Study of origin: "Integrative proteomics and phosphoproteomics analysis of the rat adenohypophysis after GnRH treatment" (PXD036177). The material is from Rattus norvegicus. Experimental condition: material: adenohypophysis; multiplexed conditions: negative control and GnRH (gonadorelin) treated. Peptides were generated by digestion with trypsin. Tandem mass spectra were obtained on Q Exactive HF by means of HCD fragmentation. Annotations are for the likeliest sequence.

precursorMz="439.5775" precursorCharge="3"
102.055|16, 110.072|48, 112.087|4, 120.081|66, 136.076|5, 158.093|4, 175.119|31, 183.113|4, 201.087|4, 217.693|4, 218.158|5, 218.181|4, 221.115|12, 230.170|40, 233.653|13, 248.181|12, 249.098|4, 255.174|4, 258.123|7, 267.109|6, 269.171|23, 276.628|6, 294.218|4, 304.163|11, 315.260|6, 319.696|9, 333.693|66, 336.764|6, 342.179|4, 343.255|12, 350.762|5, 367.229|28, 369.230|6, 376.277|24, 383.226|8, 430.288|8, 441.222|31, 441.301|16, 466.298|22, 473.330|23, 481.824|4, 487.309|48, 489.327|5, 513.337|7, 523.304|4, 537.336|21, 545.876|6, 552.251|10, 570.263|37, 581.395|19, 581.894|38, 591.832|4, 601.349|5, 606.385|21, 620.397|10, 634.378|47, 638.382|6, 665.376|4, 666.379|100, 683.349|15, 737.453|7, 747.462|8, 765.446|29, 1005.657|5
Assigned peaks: {"102.055": "imm. E", "110.072": "imm. H", "112.087": "imm. R-NH3", "120.081": "imm. F", "158.093": "y1-NH3", "175.119": "y1", "221.115": "y3++", "230.170": "whole tag", "276.628": "y4-H2O++", "304.163": "y2", "315.260": "a1", "342.179": "y5++", "343.255": "b1", "430.288": "b2", "441.222": "y3", "487.309": "b3", "552.251": "y4-H2O", "570.263": "y4", "606.385": "a4", "634.378": "b4", "683.349": "y5", "747.462": "b5"}
Candidate: (tmt)-LSGFLEHER [secure]
Formula: C56[13C]4H94N15[15N]O17
Precursor error: +1.5 ppm
Backbone bonds with an ion: 8 of 8
Protein match: Sperm antigen with calponin homology and coiled-coil domains 1 (Specc1, A0A0G2K5D7)
Protein's organism: Rattus norvegicus
Neutral mass: 1315.711 Da
Residues whose order the peaks leave open: none